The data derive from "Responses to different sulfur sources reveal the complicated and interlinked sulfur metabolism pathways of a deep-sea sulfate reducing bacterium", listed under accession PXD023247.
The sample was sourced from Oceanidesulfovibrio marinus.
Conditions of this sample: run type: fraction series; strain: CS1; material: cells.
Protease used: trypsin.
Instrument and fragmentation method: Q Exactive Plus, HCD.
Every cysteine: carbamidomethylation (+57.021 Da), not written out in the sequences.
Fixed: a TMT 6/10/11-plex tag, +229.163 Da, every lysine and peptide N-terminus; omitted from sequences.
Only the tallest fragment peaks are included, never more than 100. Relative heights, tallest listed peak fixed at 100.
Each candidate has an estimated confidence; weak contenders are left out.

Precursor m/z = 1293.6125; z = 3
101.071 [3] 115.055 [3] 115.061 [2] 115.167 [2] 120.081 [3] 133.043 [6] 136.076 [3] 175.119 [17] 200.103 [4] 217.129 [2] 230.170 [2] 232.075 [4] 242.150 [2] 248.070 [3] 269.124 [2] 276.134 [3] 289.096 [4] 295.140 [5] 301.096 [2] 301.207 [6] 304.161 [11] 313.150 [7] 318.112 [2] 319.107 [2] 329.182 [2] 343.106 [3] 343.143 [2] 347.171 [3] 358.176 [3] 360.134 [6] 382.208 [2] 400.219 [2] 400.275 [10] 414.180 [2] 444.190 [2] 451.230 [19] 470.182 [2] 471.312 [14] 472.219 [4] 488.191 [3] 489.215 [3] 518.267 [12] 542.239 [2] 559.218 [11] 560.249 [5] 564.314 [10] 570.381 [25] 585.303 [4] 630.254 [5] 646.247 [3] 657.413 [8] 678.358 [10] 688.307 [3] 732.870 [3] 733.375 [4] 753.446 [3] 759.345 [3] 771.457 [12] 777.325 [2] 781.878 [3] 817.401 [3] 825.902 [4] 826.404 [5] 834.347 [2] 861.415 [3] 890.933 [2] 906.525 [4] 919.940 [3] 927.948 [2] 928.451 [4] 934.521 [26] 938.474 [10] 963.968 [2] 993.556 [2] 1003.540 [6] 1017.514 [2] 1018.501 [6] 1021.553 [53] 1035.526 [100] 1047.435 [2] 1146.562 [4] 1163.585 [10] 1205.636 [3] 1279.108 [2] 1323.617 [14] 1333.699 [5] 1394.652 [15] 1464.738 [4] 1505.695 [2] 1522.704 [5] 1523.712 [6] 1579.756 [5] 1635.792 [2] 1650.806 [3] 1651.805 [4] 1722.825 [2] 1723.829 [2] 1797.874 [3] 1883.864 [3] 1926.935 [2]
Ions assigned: 101.071 [immonium Q] | 120.081 [immonium F] | 133.043 [immonium C(cam)] | 136.076 [immonium Y] | 175.119 [y1] | 200.103 [int QA] | 230.170 [tag ion] | 232.075 [int AC] | 242.150 [int LQ] | 248.070 [int CS] | 276.134 [int AFG] | 289.096 [int CQ] | 295.140 [int PSQ-18] | 301.096 [int ACS-18] | 301.207 [b1] | 304.161 [y2] | 313.150 [int PSQ] | 318.112 [int MDA] | 319.107 [int ACS] | 329.182 [int SLQ] | 347.171 [int AFGA] | 358.176 [int PPY] | 360.134 [int QAC] | 400.219 [int SLQA] | 400.275 [b2] | 444.190 [int PSQM] | 451.230 [y3] | 471.312 [b3] | 472.219 [int PPYN] | 488.191 [int QACQ] | 489.215 [int CSLQ] | 518.267 [y8(2+)] | 559.218 [int PSQMD] | 564.314 [y4] | 570.381 [b4] | 585.303 [int PPYNL] | 630.254 [int PSQMDA] | 657.413 [b5] | 678.358 [y5] | 753.446 [b6-18] | 771.457 [b6] | 906.525 [a7] | 934.521 [b7] | 938.474 [y7] | 993.556 [a8] | 1003.540 [b8-18] | 1017.514 [y8-18] | 1018.501 [y8-17] | 1021.553 [b8] | 1035.526 [y8] | 1146.562 [y9-17] | 1163.585 [y9] | 1205.636 [b10] | 1323.617 [y10] | 1333.699 [b11] | 1394.652 [y11] | 1464.738 [b12] | 1505.695 [y12-17] | 1522.704 [y12] | 1523.712 [y12 13C] | 1579.756 [b13] | 1635.792 [y13] | 1650.806 [b14] | 1651.805 [b14 13C] | 1722.825 [y14] | 1723.829 [y14 13C] | 1797.874 [b15]
Top candidate: AVAVSNYSPSQMDAFGAACSLQACQPPYNLFER
Estimated probability: 99%
Mods: only the fixed ones; Formula: C166[13C]4H257N44[15N]O53S3; Calculated mass: 3877.8065 Da; Mass error: +2.4 ppm; Matched intensity: 86%; Bond coverage: 27 of 32; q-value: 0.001; From protein: Aldo/keto reductase (DQK91_07495, A0A6P1ZMS0); Order not fixed by the main ion series: P9-S10, G16-C19, P27-Y28